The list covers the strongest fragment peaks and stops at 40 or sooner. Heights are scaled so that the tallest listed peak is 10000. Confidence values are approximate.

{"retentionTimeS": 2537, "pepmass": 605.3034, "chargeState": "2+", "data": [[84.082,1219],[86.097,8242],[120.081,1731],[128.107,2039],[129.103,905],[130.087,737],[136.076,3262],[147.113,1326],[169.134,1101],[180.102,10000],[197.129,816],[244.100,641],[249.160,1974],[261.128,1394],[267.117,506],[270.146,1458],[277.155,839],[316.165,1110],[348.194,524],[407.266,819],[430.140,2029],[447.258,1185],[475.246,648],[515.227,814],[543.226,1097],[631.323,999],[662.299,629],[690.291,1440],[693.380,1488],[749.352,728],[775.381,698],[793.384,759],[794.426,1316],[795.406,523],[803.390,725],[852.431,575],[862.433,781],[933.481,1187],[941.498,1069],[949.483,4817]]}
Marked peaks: 147.113 (y1), 407.266 (y3), 795.406 (y6), 852.431 (y7), 949.483 (y8), 475.246 (y8^2+), 261.128 (b2), 129.103 (y1-H2O), 130.087 (y1-NH3), 197.129 (b2-CH4SO), 430.140 (internal PGC[Carbamidomethyl]D), 543.226 (internal PGC[Carbamidomethyl]DI), 690.291 (internal PGC[Carbamidomethyl]DIF), 84.082 (imm. K-NH3), 86.097 (imm. L/I), 120.081 (imm. F)
Likeliest peptide: LM[Oxidation]PGC[Carbamidomethyl]DIFIK
Estimated confidence: 99%
Mods: oxidation on M2 and carbamidomethylation on C5 | Chemical formula: C54H88N12O15S2 | Precursor mass error: -0.9 ppm | Intensity explained: 44% | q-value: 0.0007 | Organism: Gibberella zeae

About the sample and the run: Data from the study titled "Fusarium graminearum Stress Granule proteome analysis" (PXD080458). Origin (species): Fusarium graminearum. Peptides were produced with trypsin as the protease. Mass spectrometer: Q Exactive.